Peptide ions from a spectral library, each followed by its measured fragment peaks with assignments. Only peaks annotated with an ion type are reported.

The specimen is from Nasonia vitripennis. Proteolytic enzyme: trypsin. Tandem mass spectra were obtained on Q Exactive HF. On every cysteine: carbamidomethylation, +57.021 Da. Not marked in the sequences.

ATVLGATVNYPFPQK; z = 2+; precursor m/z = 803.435
120.081 / 219 = imm F
129.102 / 233 = y1-H2O
130.086 / 98 = y1-NH3
136.075 / 184 = imm Y
143.117 / 56 = int(LG-CO)
145.097 / 38 = a2
147.113 / 136 = y1
155.081 / 66 = b2-H2O
171.112 / 48 = int(LG)
173.091 / 111 = b2
183.113 / 45 = int(TV-H2O)
185.164 / 63 = int(VL-CO)
201.123 / 139 = int(TV)
213.160 / 103 = int(VL)
226.119 / 147 = int(PQ)
242.149 / 59 = int(LGA)
254.149 / 999 = b3-H2O
270.181 / 39 = int(VLG)
272.160 / 294 = b3
343.198 / 51 = int(LGAT)
372.223 / 698 = y3
424.252 / 137 = b5-H2O
442.265 / 42 = b5
519.284 / 42 = y4
616.346 / 574 = y5
779.404 / 207 = y6
893.453 / 299 = y7
992.510 / 182 = y8
1093.564 / 319 = y9
1164.601 / 200 = y10
1203.611 / 41 = y11-H2O
1204.603 / 45 = y11-NH3
1221.625 / 646 = y11
1334.715 / 207 = y12
Reliability: 99%

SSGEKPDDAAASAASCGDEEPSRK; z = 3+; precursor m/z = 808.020
175.071 / 81 = b2
187.070 / 88 = int(GE)
214.081 / 111 = b3-H2O
333.138 / 89 = a4
361.135 / 251 = b4
373.194 / 98 = y6++
444.189 / 179 = b9++
459.218 / 73 = y8++
470.186 / 99 = int(PDDAA)
479.708 / 339 = b10++
487.298 / 629 = y4
489.228 / 113 = b5
515.226 / 266 = b11++
539.234 / 162 = y9++
541.224 / 133 = int(PDDAAA)
549.738 / 556 = b12-H2O++
558.740 / 209 = b12++
582.750 / 279 = y10++
585.255 / 293 = b13-H2O++
594.262 / 91 = b13++
616.342 / 226 = y5
618.267 / 165 = y11++
629.777 / 72 = b14++
653.786 / 131 = y12++
688.305 / 69 = y13-H2O++
697.303 / 159 = y13++
732.821 / 74 = y14++
745.383 / 273 = y6
802.016 / 220 = precursor-H2O+++
803.854 / 106 = y16++
816.342 / 122 = b8
860.415 / 139 = y7
887.373 / 375 = b9
917.433 / 601 = y8
940.391 / 78 = b10-H2O
958.412 / 551 = b10
958.896 / 95 = y19-NH3++
967.412 / 936 = y19++
1029.445 / 261 = b11
1077.463 / 531 = y9
1098.469 / 153 = b12-H2O
1116.477 / 170 = b12
1146.483 / 67 = y10-H2O
1147.473 / 107 = y10-NH3
1164.493 / 999 = y10
1169.500 / 66 = b13-H2O
1187.522 / 180 = b13
1217.518 / 84 = y11-H2O
1235.528 / 587 = y11
1258.562 / 151 = b14
1306.565 / 170 = y12
1393.603 / 268 = y13
1464.630 / 131 = y14
Reliability: 99%

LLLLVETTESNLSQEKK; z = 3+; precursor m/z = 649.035
147.113 / 185 = y1
173.129 / 106 = int(LS-CO)
185.164 / 143 = int(LV-CO)
199.180 / 999 = a2
201.123 / 133 = int(LS)
213.160 / 144 = int(LV)
227.175 / 780 = b2
229.118 / 88 = int(VE)
275.208 / 93 = y2
310.175 / 54 = y5++
340.259 / 199 = b3
582.305 / 40 = y10++
619.343 / 125 = y5
632.818 / 103 = y11++
688.339 / 103 = y12-H2O++
697.342 / 184 = y12++
737.868 / 57 = y13-H2O++
746.879 / 278 = y13++
803.421 / 174 = y14++
859.965 / 245 = y15++
933.494 / 202 = y8
1062.547 / 107 = y9
1163.583 / 155 = y10
1264.639 / 203 = y11
1393.677 / 143 = y12
1492.748 / 69 = y13
Reliability: 99%

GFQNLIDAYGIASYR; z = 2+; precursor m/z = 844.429
120.081 / 358 = imm F
136.076 / 258 = imm Y
175.119 / 221 = y1
177.102 / 198 = a2
200.139 / 401 = int(NL-CO)
201.123 / 195 = int(ID-CO)
205.097 / 122 = b2
228.134 / 196 = int(NL)
229.118 / 180 = int(ID)
242.150 / 165 = int(GIA)
243.108 / 137 = int(QN)
333.155 / 100 = b3
338.181 / 94 = y2
425.213 / 124 = y3
496.252 / 220 = y4
543.254 / 150 = b5-NH3
560.286 / 218 = b5
666.355 / 349 = y6
829.422 / 336 = y7
900.457 / 450 = y8
1015.484 / 999 = y9
1128.568 / 814 = y10
1241.650 / 189 = y11
1355.696 / 274 = y12
Reliability: 99%